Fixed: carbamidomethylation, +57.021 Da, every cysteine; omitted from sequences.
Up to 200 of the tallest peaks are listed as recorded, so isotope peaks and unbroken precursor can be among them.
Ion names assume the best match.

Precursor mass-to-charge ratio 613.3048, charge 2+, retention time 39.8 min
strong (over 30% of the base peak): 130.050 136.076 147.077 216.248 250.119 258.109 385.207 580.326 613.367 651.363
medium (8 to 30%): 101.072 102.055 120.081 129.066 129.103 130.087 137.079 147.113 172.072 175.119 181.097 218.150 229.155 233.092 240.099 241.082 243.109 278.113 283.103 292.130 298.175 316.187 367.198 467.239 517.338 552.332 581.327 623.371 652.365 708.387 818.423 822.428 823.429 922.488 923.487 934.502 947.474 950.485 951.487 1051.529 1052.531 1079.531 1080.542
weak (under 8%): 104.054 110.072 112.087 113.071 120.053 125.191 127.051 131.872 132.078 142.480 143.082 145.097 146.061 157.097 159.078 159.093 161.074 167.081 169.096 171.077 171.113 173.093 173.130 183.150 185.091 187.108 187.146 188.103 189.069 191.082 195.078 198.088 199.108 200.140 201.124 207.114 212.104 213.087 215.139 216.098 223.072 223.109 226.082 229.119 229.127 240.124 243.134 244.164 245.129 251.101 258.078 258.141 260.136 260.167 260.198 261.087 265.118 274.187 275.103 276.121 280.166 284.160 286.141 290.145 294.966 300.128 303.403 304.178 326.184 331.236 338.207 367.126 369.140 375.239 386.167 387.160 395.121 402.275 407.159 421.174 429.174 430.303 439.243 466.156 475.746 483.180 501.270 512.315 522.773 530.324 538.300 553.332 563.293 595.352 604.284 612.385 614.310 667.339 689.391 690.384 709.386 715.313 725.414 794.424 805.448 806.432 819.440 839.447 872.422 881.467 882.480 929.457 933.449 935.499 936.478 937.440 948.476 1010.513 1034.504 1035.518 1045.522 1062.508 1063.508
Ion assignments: 147.08 y1 +Q, 276.12 y2 +E, 304.18 b2 +RF, 467.24 b3 +Y, 580.33 b4 +L, 651.36 b5 +A, 326.18 b5 2+, 708.39 b6 +G, 822.43 b7 +N, 950.49 b8 +Q, 475.75 b8 2+, 1079.53 b9 +E, 129.07 y1-H2O, 130.05 y1-NH3, 258.11 y2-H2O, 386.17 y3-H2O, 563.29 b4-NH3, 1062.51 b9-NH3, 439.24 a3, 552.33 a4, 623.37 a5, 922.49 a8, 1051.53 a9, 243.11 int(AGN), 300.13 int(GNQ), 429.17 int(GNQE), 101.07 Q immonium, 102.06 E immonium, 112.09 R-NH3 immonium, 120.08 F immonium, 136.08 Y immonium, 137.08 Y immonium M+1, 553.33 a4 M+1, 581.33 b4 M+1, 652.37 b5 M+1, 709.39 b6 M+1, 823.43 b7 M+1, 923.49 a8 M+1, 951.49 b8 M+1, 1052.53 a9 M+1, 1063.51 b9-NH3 M+1, 1080.54 b9 M+1
Call: RFYLAGNQEQ
Est. probability: 99%
Also possible: none in contention
Modified residues: none
Molecular formula: C54H80N16O17
Mass error: +5.1 ppm
Explained intensity: 44%
Cleavages seen: 8 of 9

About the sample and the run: Proteolysis: trypsin. These are HCD spectra.